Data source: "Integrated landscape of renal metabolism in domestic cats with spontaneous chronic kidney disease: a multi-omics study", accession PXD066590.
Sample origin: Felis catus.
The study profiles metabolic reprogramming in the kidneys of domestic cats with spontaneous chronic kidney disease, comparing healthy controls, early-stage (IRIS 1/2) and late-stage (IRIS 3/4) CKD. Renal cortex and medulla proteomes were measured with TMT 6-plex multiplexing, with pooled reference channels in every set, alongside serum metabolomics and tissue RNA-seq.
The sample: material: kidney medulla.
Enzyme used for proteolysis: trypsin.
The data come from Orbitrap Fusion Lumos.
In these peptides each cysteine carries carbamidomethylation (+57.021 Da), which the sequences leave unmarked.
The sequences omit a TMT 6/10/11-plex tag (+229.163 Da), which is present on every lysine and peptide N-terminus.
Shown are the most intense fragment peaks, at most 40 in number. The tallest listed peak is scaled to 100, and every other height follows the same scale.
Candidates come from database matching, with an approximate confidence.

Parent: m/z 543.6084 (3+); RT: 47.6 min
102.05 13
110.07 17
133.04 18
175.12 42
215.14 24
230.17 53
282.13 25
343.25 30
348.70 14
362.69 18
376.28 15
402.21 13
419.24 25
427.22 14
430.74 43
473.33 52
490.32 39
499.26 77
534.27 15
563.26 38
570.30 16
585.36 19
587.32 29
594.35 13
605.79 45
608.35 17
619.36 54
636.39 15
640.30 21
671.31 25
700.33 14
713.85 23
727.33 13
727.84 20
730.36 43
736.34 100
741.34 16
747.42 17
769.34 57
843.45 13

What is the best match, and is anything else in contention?
YCSEIGRDMLR
Probability correct: 99%

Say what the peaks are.
102.05: immonium E, 133.04: immonium C(cam), 175.12: y1, 230.17: tag ion, 419.24: y3, 430.74: y7++, 534.27: y4, 605.79: b8++, 640.30: b3, 671.31: b9++, 727.84: b10++, 730.36: y6-NH3, 741.34: a4, 769.34: b4, 843.45: y7-NH3

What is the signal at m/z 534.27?
At m/z 534.27 the ion is y4, which denotes the last 4 residues (DMLR), charge 1+.

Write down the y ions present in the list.
y1, y3, y4 and y7.